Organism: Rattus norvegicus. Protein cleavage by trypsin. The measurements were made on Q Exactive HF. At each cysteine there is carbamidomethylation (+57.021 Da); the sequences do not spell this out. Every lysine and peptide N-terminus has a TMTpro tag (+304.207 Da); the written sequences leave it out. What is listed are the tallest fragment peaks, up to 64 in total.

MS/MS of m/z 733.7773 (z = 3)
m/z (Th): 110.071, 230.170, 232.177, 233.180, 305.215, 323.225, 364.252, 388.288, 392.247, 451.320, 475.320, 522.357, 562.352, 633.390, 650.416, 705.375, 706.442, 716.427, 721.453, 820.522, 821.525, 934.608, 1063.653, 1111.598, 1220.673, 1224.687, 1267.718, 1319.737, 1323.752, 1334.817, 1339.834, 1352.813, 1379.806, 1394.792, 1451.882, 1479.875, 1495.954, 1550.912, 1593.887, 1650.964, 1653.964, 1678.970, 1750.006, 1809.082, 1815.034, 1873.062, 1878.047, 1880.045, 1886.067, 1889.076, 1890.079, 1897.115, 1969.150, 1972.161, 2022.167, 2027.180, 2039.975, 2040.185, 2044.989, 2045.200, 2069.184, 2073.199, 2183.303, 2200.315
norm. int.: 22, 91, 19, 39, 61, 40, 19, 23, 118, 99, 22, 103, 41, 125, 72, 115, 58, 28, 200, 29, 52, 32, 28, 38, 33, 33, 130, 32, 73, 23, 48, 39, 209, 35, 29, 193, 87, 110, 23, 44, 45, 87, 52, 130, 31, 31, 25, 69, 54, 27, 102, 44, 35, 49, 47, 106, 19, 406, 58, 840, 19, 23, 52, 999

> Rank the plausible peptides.
SPTDKELVAQAK
Certainty: 99%

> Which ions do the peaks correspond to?
305.215 (tag ion) | 364.252 (a1) | 392.247 (b1) | 451.320 (y1) | 522.357 (y2) | 562.352 (a3) | 633.390 (y3-NH3) | 650.416 (y3) | 705.375 (b4) | 721.453 (y4) | 820.522 (y5) | 1379.806 (b7)

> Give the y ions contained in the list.
y1, y2, y3, y4 and y5.